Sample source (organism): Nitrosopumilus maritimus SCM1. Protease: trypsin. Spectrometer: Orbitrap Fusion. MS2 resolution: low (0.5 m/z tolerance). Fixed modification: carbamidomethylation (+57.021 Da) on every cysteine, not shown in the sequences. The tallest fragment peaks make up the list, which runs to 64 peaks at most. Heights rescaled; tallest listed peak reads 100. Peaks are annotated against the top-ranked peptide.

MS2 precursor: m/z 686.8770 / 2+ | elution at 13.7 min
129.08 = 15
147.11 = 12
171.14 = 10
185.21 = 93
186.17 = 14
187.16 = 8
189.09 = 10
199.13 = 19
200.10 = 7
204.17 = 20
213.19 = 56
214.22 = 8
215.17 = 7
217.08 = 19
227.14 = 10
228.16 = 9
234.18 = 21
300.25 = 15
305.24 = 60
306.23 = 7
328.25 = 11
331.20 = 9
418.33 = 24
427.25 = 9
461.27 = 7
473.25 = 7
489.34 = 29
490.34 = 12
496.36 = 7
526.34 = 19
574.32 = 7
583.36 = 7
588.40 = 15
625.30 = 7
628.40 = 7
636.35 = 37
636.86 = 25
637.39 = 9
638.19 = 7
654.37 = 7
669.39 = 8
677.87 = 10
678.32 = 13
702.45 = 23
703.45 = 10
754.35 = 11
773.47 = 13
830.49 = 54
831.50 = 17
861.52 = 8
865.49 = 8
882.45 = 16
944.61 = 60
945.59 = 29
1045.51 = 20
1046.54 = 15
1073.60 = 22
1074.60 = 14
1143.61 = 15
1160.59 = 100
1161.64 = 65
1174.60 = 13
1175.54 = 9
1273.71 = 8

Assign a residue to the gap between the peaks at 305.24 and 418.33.
The interval measures 113.09 and matches leucine or isoleucine (L/I), residue mass 113.08.

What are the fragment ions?
147.11 is y1+ +K; 204.17 is y2+ +G; 305.24 is y3+ +T; 418.33 is y4+ +I; 489.34 is y5+ +A; 588.40 is y6+ +V; 702.45 is y7+ +N; 773.47 is y8+ +A; 830.49 is y9+ +G; 944.61 is y10+ +N; 473.25 is y10++; 1073.60 is y11+ +E; 1160.59 is y12+ +S; 1273.71 is y13+ +L; 213.19 is b2+ +VL; 300.25 is b3+ +S; 129.08 is y1-H2O+; 1143.61 is y12-NH3+; 628.40 is y13-H2O++; 526.34 is b5-NH3+; 583.36 is b6-NH3+; 654.37 is b7-NH3+; 185.21 is a2+; 677.87 is parent-H2O++; 490.34 is y5+ isotope; 703.45 is y7+ isotope; 831.50 is y9+ isotope; 945.59 is y10+ isotope; 1074.60 is y11+ isotope; 1161.64 is y12+ isotope

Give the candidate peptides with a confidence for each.
VLSENGANVAITGK 0.99

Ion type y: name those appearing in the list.
y1, y2, y3, y4, y5, y6, y7, y8, y9, y10, y11, y12 and y13.